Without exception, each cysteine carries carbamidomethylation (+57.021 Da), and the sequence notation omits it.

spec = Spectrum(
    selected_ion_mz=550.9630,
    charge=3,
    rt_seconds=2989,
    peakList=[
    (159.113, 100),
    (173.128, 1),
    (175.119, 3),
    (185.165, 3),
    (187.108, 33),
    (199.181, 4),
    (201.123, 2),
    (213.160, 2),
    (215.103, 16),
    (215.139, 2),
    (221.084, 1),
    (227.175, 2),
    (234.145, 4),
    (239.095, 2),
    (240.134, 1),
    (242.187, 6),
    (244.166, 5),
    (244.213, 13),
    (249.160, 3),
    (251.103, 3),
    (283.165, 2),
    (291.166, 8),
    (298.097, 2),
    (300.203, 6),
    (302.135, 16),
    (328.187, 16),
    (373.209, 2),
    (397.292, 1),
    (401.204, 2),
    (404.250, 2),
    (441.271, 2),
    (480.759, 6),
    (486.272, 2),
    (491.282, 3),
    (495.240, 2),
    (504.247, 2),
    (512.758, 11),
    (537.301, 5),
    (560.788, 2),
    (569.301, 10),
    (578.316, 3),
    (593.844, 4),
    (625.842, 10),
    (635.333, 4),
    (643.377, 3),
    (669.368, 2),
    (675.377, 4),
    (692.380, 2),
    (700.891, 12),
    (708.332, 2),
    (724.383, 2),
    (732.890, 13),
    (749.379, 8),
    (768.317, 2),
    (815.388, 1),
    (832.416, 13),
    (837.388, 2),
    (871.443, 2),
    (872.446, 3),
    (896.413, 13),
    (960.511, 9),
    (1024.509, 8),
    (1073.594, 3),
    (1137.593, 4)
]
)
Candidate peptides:
  SVDVLLKM(ox)NGSSLGSK (prob. 99%)
PTMs: oxidation on M8
Elemental formula: C69H123N19O25S
Theoretical neutral mass: 1649.8658 Da
Intensity explained: 85%
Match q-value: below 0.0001
Neutral mass: 1649.867 Da
Order not fixed by the main ion series: S1-V2, S15-K16
Fragment assignments:
ion	m/z
a2	159.113
internal SL-CO	173.128
internal VL-CO	185.165
b2	187.108
internal LL-CO	199.181
internal SL	201.123
internal VL	213.160
internal VD	215.103
internal LL	227.175
y2	234.145
internal LK	242.187
y3	291.166
b3	302.135
internal DVL	328.187
a4	373.209
b4	401.204
y4	404.250
internal DVLL	441.271
y10-CH4SO 2+	480.759
y5	491.282
y10-NH3 2+	504.247
y10 2+	512.758
y11-CH4SO 2+	537.301
y11-NH3 2+	560.788
y11 2+	569.301
y6	578.316
y12-CH4SO 2+	593.844
y12 2+	625.842
y7	635.333
y13-CH4SO 2+	643.377
y13 2+	675.377
y14-CH4SO 2+	700.891
y14-NH3 2+	724.383
y14 2+	732.890
y8	749.379
y9-CH4SO	832.416
y9	896.413
y10-CH4SO	960.511
y10	1024.509
y11-CH4SO	1073.594
y11	1137.593

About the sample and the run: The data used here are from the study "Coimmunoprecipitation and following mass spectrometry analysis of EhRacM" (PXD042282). The sample was sourced from Entamoeba histolytica HM-1:IMSS. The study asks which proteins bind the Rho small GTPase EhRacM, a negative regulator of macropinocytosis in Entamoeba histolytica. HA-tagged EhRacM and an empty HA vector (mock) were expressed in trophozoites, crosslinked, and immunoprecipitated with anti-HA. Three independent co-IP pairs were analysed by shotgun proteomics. Experimental condition: strain: HM-1:IMSS; material: trophozoites; genotype: HA-EhRacM overexpression; treatment: DSP crosslinking; medium: BIS medium; extract: anti-HA co-immunoprecipitation eluate. Peptides were produced with trypsin as the protease. MS used: Orbitrap Fusion Lumos.